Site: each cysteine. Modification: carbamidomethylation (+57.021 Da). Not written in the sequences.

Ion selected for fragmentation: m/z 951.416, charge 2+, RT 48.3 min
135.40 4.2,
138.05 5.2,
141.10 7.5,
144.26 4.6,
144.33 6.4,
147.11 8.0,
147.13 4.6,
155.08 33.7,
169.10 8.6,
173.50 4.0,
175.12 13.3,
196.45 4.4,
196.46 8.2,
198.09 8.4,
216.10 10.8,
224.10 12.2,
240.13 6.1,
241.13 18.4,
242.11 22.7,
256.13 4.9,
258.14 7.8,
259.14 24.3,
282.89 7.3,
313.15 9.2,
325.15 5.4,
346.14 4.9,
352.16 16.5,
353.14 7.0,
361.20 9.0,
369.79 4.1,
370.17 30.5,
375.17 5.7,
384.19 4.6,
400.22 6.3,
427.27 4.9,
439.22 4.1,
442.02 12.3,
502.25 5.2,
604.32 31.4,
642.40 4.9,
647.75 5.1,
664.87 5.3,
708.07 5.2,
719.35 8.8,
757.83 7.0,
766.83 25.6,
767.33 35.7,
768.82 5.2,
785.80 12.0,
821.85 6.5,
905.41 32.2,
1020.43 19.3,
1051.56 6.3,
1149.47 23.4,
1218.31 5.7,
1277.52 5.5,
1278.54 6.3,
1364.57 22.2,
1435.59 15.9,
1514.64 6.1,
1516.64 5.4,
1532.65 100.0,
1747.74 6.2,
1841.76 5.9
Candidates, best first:
- GPSQPASQEDGEDSGVWR (firm)
Modifications: none | Elemental formula: C78H116N24O32 | Theoretical neutral mass: 1900.8187 Da | Share of listed intensity explained: 70% | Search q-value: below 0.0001 | Source protein: Tripartite motif containing 36 (TRIM36, A0A671UKY0) | Residues: 604-621 | Protein's organism: Sparus aurata | Order not fixed by the main ion series: G1-P2, G11-E12, S14-V16
Fragment assignments: 141.10 [PA-CO internal]; 155.08 [b2]; 169.10 [PA internal]; 175.12 [y1]; 198.09 [SQ-H2O internal]; 216.10 [SQ internal]; 224.10 [b3-H2O]; 242.11 [b3]; 256.13 [PAS internal]; 313.15 [PSQ internal]; 352.16 [b4-H2O]; 353.14 [b4-NH3]; 361.20 [y2]; 370.17 [b4]; 384.19 [SQPA internal]; 604.32 [y5]; 719.35 [y6]; 757.83 [y14-H2O^2+]; 766.83 [y14^2+]; 767.33 [y14^2+ 13C]; 821.85 [y15-H2O^2+]; 905.41 [y8]; 1020.43 [y9]; 1149.47 [y10]; 1277.52 [y11]; 1364.57 [y12]; 1435.59 [y13]; 1514.64 [y14-H2O]; 1532.65 [y14]; 1747.74 [y16]

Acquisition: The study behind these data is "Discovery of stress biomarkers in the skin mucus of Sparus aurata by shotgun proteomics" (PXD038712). Organism(s): Sparus aurata. Experimental condition: material: skin mucus; treatment: hypoxia. Cleavage enzyme: trypsin. Data were collected on Q Exactive.